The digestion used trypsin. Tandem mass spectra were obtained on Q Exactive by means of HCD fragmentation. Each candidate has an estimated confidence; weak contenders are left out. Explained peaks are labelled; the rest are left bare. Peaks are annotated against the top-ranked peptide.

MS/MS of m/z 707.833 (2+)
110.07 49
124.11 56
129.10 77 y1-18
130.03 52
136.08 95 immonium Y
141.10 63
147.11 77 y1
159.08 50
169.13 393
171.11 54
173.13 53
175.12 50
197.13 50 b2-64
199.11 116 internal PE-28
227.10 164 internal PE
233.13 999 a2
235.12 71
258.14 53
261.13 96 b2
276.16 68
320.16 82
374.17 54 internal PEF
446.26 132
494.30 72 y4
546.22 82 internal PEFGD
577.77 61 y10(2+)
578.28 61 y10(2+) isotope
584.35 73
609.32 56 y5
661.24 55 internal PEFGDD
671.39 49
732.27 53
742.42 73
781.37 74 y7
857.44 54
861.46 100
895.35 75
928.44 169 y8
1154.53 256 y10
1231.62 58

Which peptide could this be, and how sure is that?
M(ox)IPEFGDDAYIK (very strong, 99%)